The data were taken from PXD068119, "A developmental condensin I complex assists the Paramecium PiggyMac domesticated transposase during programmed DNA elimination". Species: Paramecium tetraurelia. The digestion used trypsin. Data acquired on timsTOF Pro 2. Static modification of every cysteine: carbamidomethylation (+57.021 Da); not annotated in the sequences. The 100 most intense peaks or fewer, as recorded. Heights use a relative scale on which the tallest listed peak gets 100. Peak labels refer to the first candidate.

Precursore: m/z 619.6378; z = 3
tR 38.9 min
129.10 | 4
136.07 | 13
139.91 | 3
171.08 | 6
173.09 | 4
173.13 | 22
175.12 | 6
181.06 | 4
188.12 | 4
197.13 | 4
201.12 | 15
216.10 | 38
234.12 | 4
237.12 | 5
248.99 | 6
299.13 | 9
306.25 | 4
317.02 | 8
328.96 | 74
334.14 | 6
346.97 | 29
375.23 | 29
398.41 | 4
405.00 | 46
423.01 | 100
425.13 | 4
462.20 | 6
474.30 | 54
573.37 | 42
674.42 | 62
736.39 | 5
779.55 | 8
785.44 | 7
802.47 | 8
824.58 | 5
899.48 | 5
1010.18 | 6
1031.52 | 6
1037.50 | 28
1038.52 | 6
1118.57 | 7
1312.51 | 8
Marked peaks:
674.42	y(6)
474.30	y(4)
573.37	y(5)
216.10	b(2)
375.23	y(3)
173.13	internal TV-28
201.12	internal TV
136.07	immonium Y
299.13	b(3)-18
802.47	y(7)
785.44	y(7)-17
1118.57	y(10)
175.12	y(1)
462.20	b(4)-18
173.09	internal TA
188.12	y(3)^2+
Proposed sequence: SQTYSTASDNQTVVSIR, 99%
Modifications: none
Formula: C76H125N23O31
Precursor error: +0.2 ppm
Explained intensity: 46%
Bonds covered: 8 of 16
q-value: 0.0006
Measured neutral mass: 1855.892 Da
Stretches of unproven order: S1-Q2, T3-A7, S8-N10, S15-I16